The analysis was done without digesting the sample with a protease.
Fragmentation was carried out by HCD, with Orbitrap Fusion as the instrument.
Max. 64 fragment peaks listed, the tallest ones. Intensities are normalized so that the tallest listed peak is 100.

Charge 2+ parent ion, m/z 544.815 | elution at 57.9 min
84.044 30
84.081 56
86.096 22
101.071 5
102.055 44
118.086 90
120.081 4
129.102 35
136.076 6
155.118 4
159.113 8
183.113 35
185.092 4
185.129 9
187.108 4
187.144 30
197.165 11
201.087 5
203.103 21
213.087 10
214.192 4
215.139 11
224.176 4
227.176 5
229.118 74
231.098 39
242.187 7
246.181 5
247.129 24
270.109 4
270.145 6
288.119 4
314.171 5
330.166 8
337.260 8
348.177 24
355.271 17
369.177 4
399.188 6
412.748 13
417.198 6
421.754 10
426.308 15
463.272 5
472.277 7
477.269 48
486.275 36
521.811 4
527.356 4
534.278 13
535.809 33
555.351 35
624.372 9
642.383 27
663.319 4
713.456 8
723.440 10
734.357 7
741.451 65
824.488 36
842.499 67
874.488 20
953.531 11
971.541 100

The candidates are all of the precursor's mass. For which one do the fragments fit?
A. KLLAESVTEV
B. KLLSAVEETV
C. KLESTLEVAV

A; KLLAESVTEV. Matched b and y fragment ions: 16 for A, 8 for B and 4 for C.

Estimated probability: 99%
Annotated peaks: 84.044 immonium E-H2O | 84.081 immonium K-NH3 | 86.096 immonium L/I | 102.055 immonium E | 118.086 y1 | 159.113 int SV-CO | 185.129 int LA | 187.108 int SV | 201.087 int AE | 203.103 int TE-CO | 213.087 int TE-H2O | 214.192 a2 | 224.176 b2-H2O | 227.176 int LL | 229.118 y2-H2O | 231.098 int TE | 242.187 b2 | 247.129 y2 | 270.109 int AES-H2O | 288.119 int AES | 314.171 int LAE | 330.166 y3-H2O | 337.260 b3-H2O | 348.177 y3 | 355.271 b3 | 412.748 b8-H2O++ | 417.198 int ESVT | 421.754 b8++ | 426.308 b4 | 477.269 b9-H2O++ | 486.275 b9++ | 527.356 a5 | 534.278 y5 | 535.809 precursor-H2O++ | 555.351 b5 | 624.372 b6-H2O | 642.383 b6 | 663.319 y6 | 713.456 a7 | 723.440 b7-H2O | 734.357 y7 | 741.451 b7 | 824.488 b8-H2O | 842.499 b8 | 953.531 b9-H2O | 971.541 b9